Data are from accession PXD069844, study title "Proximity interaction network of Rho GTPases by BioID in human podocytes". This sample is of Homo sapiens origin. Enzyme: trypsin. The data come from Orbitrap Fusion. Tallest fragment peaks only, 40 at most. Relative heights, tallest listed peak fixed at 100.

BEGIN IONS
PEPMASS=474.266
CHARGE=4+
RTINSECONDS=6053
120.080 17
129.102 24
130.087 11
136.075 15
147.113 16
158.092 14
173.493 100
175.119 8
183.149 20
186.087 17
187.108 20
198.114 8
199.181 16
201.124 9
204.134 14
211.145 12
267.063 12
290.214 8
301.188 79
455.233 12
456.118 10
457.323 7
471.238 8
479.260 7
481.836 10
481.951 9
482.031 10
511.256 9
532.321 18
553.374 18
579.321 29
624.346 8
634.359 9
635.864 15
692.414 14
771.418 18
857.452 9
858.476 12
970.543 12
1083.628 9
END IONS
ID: NADPILISLK(+58.01)HGYIPGK (75%)
Explained peaks: y1-18 129.102; y1-17 130.087; Imm-Y 136.075; y1 147.113; a2 158.092; PI-28 internal 183.149; b2 186.087; y2-17 187.108; IS internal 201.124; y2 204.134; PI internal 211.145; y3 301.188; HGYI internal 471.238; y8^2 479.260; b5 511.256; y10^2 579.321; b6 624.346; y6 634.359; y11^2 635.864; y12^2 692.414; y7 771.418